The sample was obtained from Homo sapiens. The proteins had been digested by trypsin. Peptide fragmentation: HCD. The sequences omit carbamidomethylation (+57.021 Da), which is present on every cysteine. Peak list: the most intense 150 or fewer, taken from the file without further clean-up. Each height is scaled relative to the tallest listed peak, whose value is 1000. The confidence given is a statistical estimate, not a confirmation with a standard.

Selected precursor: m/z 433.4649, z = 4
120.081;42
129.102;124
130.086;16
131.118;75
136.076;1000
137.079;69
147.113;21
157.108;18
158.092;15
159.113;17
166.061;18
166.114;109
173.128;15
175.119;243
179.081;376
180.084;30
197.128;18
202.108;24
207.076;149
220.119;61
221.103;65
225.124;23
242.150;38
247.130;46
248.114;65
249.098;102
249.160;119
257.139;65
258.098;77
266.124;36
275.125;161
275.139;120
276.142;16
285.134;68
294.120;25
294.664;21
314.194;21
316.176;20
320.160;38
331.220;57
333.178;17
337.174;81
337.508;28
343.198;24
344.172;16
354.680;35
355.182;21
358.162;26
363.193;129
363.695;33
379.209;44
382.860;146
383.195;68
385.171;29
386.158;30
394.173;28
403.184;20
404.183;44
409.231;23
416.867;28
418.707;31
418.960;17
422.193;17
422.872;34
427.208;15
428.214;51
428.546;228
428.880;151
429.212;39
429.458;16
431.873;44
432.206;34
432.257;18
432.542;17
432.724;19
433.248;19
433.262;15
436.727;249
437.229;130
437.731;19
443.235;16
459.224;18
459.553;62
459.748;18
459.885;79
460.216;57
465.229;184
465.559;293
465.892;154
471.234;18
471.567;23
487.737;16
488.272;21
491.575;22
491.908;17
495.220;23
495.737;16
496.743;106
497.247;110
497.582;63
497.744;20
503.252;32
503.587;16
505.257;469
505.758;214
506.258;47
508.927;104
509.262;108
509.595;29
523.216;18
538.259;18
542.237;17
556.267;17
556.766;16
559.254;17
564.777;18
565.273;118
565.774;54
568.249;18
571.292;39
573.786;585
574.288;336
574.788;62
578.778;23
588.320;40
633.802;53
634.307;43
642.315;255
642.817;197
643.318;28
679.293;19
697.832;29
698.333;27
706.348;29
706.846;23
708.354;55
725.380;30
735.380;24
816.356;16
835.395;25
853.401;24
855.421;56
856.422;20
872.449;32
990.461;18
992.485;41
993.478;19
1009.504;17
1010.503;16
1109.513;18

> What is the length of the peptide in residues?
It has 12 residues.

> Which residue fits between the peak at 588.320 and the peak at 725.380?
Between the peaks lies a gap of 137.060, matching histidine (H), for which the residue mass is 137.059.

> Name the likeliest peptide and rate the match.
(carb)-YLQHHHFHQERR [0.99]

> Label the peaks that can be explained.
- 120.08: imm. F
- 136.08: imm. Y
- 137.08: imm. Y isotope
- 157.11: y1-H2O
- 158.09: y1-NH3
- 166.11: y2++
- 175.12: y1
- 179.08: a1
- 180.08: a1 isotope
- 207.08: b1
- 242.15: LQ internal
- 247.13: HH-CO internal
- 257.14: HF-CO internal
- 266.12: QH internal
- 275.13: HH internal
- 285.13: HF internal
- 294.66: y4++
- 314.19: y2-NH3
- 320.16: b2
- 331.22: y2
- 337.17: y7+++
- 337.51: y7+++ isotope
- 354.68: y5-NH3++
- 355.18: y5-NH3++ isotope
- 363.19: y5++
- 363.70: y5++ isotope
- 379.21: LQH internal
- 382.86: y8+++
- 383.20: y8+++ isotope
- 403.18: QHH internal
- 422.19: HHF internal
- 428.21: y6-NH3++
- 428.55: y9+++
- 428.88: y9+++ isotope
- 429.21: y9+++ 2nd isotope
- 436.73: y6++
- 437.23: y6++ isotope
- 437.73: y6++ 2nd isotope
- 443.24: y3-NH3
- 471.23: y10+++
- 471.57: y10+++ isotope
- 495.22: b7-NH3++
- 496.74: y7-NH3++
- 497.25: y7-NH3++ isotope
- 497.74: y7-NH3++ 2nd isotope
- 505.26: y7++
- 505.76: y7++ isotope
- 506.26: y7++ 2nd isotope
- 508.93: y11+++
- 509.26: y11+++ isotope
- 509.60: y11+++ 2nd isotope
- 542.24: FHQE internal
- 559.25: HHHF internal
- 564.78: y8-H2O++
- 565.27: y8-NH3++
- 565.77: y8-NH3++ isotope
- 568.25: b4-NH3
- 571.29: y4-NH3
- 573.79: y8++
- 574.29: y8++ isotope
- 574.79: y8++ 2nd isotope
- 588.32: y4
- 633.80: y9-NH3++
- 634.31: y9-NH3++ isotope
- 642.32: y9++
- 642.82: y9++ isotope
- 643.32: y9++ 2nd isotope
- 697.83: y10-NH3++
- 698.33: y10-NH3++ isotope
- 706.35: y10++
- 706.85: y10++ isotope
- 708.35: y5-NH3
- 725.38: y5
- 855.42: y6-NH3
- 856.42: y6-NH3 isotope
- 872.45: y6
- 992.49: y7-NH3
- 1009.50: y7
- 1010.50: y7 isotope

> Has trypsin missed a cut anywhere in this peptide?
Cleavage did not occur after R11; the total is 1.

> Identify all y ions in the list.
y1, y2, y4, y5, y6, y7, y8, y9, y10 and y11.

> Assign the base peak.
m/z 136.076 is imm. Y: the immonium ion of tyrosine.

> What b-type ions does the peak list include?
b1 and b2.